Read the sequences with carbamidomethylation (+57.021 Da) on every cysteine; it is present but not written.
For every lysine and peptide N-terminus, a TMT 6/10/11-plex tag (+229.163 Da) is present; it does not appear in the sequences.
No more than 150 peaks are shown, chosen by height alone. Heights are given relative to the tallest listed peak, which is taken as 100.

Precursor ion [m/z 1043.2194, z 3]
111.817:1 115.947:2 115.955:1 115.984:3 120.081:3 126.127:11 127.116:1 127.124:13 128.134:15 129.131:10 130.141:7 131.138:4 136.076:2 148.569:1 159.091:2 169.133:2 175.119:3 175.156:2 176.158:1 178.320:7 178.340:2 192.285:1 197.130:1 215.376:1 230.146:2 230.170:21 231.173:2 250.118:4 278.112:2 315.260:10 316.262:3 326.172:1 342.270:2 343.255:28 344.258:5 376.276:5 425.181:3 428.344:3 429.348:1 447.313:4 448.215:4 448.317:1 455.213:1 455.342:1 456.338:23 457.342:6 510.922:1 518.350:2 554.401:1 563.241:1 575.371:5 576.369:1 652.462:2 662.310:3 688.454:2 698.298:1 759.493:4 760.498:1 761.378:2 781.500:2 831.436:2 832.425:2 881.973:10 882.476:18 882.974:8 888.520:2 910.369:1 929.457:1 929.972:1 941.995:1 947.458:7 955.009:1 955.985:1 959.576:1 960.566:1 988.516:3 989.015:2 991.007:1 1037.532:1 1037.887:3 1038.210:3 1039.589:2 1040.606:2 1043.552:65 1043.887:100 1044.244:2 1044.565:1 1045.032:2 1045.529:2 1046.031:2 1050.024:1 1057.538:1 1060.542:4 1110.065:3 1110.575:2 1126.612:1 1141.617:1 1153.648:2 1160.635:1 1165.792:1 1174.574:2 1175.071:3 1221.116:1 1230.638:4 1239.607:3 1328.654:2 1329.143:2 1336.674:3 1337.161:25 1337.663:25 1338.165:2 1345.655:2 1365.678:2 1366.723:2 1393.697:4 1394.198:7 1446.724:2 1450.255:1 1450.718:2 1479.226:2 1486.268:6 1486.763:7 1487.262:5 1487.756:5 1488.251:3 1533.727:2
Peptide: IIPVEEENPDFWNREAAEALGAAK 99%
Molecular formula: C135[13C]8H221N33[15N]2O43 | Calculated monoisotopic mass: 3126.6392 Da | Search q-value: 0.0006 | Source protein: Alkaline phosphatase, placental type (ALPP, P05187) | Location: 23-46 | Species: Homo sapiens | Precursor neutral mass: 3126.636 Da | Order taken from the database: P3-V4, P9-D10, F11-A16, A17-E18
Interpreted peaks:
120.081,immonium F
126.127,reporter
127.124,reporter
128.134,reporter
129.131,reporter
130.141,reporter
131.138,reporter
159.091,immonium W
230.170,intact tag
231.173,intact tag isotope
315.260,a1
316.262,a1 isotope
326.172,int(PVE)
343.255,b1
344.258,b1 isotope
376.276,y1
428.344,a2
429.348,a2 isotope
447.313,y2
448.317,y2 isotope
455.213,int(PVEE)
456.338,b2
457.342,b2 isotope
518.350,y3
575.371,y4
576.369,y4 isotope
652.462,b4
688.454,y5
698.298,int(PVEEEN)
759.493,y6
760.498,y6 isotope
781.500,b5
881.973,y14++
882.476,y14++ isotope
882.974,y14++ 2nd isotope
959.576,y8
1037.532,prec-NH3+++
1039.589,b7
1045.032,y17++
1045.529,y17++ isotope
1046.031,y17++ 2nd isotope
1153.648,b8
1336.674,y22++

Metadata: The sample material stems from Homo sapiens. Recorded for this sample: material: cultured cells. Cleavage enzyme: trypsin. The instrument in this experiment was Orbitrap Fusion Lumos; ions were fragmented by HCD.